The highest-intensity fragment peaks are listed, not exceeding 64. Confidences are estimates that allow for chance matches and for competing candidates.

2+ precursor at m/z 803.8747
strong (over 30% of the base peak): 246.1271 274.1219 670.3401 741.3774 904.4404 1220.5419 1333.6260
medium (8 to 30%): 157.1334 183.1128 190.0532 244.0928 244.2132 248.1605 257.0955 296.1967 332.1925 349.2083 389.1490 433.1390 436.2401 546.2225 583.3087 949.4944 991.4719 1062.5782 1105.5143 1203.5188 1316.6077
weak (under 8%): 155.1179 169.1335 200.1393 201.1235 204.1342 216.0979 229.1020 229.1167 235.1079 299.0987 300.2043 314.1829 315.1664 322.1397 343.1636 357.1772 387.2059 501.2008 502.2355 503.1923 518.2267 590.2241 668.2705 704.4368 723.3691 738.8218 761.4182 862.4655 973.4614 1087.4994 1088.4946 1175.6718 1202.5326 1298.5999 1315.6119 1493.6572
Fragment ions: y2+ +TK (248.1605) | y3+ +T (349.2083) | y4+ +S (436.2401) | y5+ +F (583.3087) | y6+ +S (670.3401) | y7+ +A (741.3774) | y8+ +Y (904.4404) | y9+ +S (991.4719) | y10+ +N (1105.5143) | y11+ +D (1220.5419) | y12+ +L (1333.6260) | y13+ +C(cam) (1493.6572) | b2+ +IC(cam) (274.1219) | b3+ +L (387.2059) | b4+ +D (502.2355) | y7-H2O+ (723.3691) | y9-H2O+ (973.4614) | y10-H2O+ (1087.4994) | y10-NH3+ (1088.4946) | y11-H2O+ (1202.5326) | y11-NH3+ (1203.5188) | y12-H2O+ (1315.6119) | y12-NH3+ (1316.6077) | y13-NH3++ (738.8218) | a2+ (246.1271) | int. LD-CO (201.1235) | int. LD (229.1167) | int. YA (235.1079) | int. SYA (322.1397) | int. LDN (343.1636) | int. C(cam)LD (389.1490) | int. C(cam)LDN (503.1923)
Top hit: IC(cam)LDNSYASFSTTK
Confidence: 99%
Mods: carbamidomethylation on C2; Formula: C69H107N17O25S; Error: +0.2 ppm; Share of listed intensity explained: 71%; Bond coverage: 12 of 13; Protein's organism: Entamoeba histolytica; Measured neutral mass: 1605.735 Da; Stretches of unproven order: T13-K14

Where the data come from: Organism: Entamoeba histolytica HM-1:IMSS. Conditions of this sample: strain: HM-1:IMSS; material: trophozoites; genotype: empty vector (pEhEx-HA mock); treatment: DSP crosslinking; medium: BIS medium; extract: anti-HA co-immunoprecipitation eluate. Digestion enzyme: trypsin. Recorded on Orbitrap Fusion Lumos.